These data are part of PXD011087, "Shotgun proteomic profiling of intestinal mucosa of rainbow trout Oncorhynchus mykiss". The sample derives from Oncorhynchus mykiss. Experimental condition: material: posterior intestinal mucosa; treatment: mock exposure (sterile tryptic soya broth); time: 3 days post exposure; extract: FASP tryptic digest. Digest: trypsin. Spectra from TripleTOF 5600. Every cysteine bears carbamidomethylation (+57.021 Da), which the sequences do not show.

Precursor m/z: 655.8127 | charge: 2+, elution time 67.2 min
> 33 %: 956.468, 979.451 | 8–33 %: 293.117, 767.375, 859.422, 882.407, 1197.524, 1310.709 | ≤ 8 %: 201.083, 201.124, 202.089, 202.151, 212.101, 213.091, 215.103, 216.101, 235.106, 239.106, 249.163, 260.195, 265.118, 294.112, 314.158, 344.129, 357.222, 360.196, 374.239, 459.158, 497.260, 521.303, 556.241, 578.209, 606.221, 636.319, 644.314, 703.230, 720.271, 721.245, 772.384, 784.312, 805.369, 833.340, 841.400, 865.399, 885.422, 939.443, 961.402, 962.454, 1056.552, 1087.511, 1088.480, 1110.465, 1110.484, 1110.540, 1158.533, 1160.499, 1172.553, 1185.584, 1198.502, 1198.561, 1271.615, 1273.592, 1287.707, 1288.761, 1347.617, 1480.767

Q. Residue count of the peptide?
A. Number of residues: 11.

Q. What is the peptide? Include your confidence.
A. ISMPDMDFNLK (99%)

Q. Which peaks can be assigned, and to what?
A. b2 (201.124), y2 (260.195), b3-H2O (314.158), internal MPD (344.129), y3 (374.239), y4 (521.303), internal PDMDF (606.221), y6 (767.375), y7 (882.407), y8 (979.451), y9 (1110.484), y10 (1197.524)

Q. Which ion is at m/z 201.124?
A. Identity of m/z 201.124: b2 - the first 2 residues (IS), charge 1+.

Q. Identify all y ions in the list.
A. y2, y3, y4, y6, y7, y8, y9 and y10.